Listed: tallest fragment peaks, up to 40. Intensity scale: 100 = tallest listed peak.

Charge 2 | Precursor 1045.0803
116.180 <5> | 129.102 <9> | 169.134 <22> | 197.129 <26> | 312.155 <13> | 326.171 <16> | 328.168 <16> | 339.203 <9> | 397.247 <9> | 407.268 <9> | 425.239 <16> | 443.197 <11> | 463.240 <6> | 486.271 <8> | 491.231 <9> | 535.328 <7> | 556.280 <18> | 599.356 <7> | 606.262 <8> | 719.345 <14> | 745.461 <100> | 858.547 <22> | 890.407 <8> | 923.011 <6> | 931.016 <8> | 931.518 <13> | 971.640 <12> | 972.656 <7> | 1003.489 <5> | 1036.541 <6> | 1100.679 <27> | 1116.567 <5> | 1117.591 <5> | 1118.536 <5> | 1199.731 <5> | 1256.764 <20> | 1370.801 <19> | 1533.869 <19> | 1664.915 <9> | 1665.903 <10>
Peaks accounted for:
y(3): 407.268
y(4): 535.328
y(6): 745.461
y(7): 858.547
y(8): 971.640
y(9): 1100.679
y(10): 1199.731
y(11): 1256.764
y(12): 1370.801
y(13): 1533.869
y(14): 1664.915
y(16)²⁺: 931.016
b(3): 326.171
b(4): 425.239
b(5): 556.280
b(6): 719.345
b(8): 890.407
b(10): 1118.536
y(1)-H2O: 129.102
a(4): 397.247
PV-CO internal: 169.134
PV internal: 197.129
DPV internal: 312.155
PVM internal: 328.168
PLQ internal: 339.203
DPVM internal: 443.197
PLQF internal: 486.271
PVMY internal: 491.231
PLQFL internal: 599.356
y(16)²⁺ 13C: 931.518
Shortlist:
1. IDPVMYNGVEIIPLQFLK (90%)
Elemental formula: C99H157N21O26S | Calculated monoisotopic mass: 2088.1329 Da | Precursor error: +6.3 ppm | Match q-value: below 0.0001 | Species: Akkermansia muciniphila | Residues whose order the peaks leave open: I1-D2, P13-L14, F16-K18

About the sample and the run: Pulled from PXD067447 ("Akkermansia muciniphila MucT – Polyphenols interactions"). The specimen is from Akkermansia muciniphila ATCC BAA-835. Conditions of this sample: strain: MucT (ATCC BAA-835); material: cells; medium: basal medium; treatment: vehicle control; time: 21 h. The digesting enzyme was trypsin. Data were collected with HCD fragmentation on Orbitrap Exploris 480.